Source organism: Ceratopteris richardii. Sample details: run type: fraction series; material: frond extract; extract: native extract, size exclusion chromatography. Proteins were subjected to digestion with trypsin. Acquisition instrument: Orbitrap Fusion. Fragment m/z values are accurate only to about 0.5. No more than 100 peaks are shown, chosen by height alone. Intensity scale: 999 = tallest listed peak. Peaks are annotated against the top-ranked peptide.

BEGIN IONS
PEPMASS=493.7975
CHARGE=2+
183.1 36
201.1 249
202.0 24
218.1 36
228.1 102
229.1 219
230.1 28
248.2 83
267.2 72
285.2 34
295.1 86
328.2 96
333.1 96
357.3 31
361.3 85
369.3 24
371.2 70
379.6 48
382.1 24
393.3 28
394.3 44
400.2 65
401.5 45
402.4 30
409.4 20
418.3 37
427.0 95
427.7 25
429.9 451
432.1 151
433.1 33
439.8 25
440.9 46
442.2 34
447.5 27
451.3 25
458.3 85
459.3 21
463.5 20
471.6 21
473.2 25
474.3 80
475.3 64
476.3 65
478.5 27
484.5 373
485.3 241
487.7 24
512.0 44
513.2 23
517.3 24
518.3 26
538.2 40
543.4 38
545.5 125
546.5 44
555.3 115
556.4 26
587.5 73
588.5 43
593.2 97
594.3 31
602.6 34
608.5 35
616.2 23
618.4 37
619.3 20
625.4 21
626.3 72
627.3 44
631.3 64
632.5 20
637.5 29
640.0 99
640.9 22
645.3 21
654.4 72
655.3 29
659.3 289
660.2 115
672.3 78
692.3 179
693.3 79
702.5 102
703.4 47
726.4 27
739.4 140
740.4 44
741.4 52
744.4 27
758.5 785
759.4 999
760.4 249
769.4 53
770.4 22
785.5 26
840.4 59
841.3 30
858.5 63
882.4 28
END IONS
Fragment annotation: 248.2 y2 +TK, 361.3 y3 +I, 474.3 y4 +L, 587.5 y5 +I, 702.5 y6 +D, 759.4 y7 +G, 858.5 y8 +V, 429.9 y8²⁺, 458.3 y9²⁺ +G, 228.1 b3 +AGV, 285.2 b4 +G, 400.2 b5 +D, 626.3 b7 +IL, 739.4 b8 +I, 741.4 y7-H2O, 267.2 b4-H2O, 382.1 b5-H2O, 484.5 precursor-H2O²⁺, 703.4 y6+i, 740.4 b8+i, 760.4 y7+i
Top candidate: AGVGDILITK, probability 99%
PTMs: none
Chemical formula: C44H79N11O14
Share of listed intensity explained: 39%
Bond coverage: 8 of 9
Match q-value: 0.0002
Protein: 6-phosphogluconate dehydrogenase, decarboxylating (KP509_25G061600, A0A8T2RTT1)
Location: 312-321
Taxon: Ceratopteris richardii
Measured neutral mass: 985.580 Da